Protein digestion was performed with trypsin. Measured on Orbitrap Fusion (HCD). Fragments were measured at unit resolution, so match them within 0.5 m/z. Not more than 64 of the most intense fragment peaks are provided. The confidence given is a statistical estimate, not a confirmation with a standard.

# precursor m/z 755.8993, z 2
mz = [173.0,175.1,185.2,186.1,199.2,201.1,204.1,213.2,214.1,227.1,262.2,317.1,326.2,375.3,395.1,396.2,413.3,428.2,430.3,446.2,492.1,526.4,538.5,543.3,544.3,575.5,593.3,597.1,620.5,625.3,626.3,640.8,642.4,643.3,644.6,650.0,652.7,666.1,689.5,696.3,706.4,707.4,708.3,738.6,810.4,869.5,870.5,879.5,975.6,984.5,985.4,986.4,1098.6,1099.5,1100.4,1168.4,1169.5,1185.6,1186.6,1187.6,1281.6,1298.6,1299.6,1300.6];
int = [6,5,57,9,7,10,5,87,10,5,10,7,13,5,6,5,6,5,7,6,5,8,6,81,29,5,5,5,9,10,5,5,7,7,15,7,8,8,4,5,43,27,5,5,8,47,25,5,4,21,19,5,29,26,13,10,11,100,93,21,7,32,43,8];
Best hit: VLISNDYYPALSR
Posterior probability: 99%
Other candidates: -
Mods: none
Calculated monoisotopic mass: 1509.7827 Da
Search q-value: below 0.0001
Residues the ladder does not order: V1-L2
Fragment assignments: y1 at 175.1, y2 at 262.2, y3 at 375.3, y4 at 446.2, y5 at 543.3, y6 at 706.4, y7 at 869.5, y8 at 984.5, y9 at 1098.6, y10 at 1185.6, y10²⁺ at 593.3, y11 at 1298.6, y11²⁺ at 650.0, b2 at 213.2, b3 at 326.2, b4 at 413.3, b6 at 642.4, y4-H2O at 428.2, y5-NH3 at 526.4, y11-NH3 at 1281.6, y11-H2O²⁺ at 640.8, b4-H2O at 395.1, b6-NH3 at 625.3, a2 at 185.2, y5+i at 544.3, b6-NH3+i at 626.3, y7+i at 870.5, y10+i at 1186.6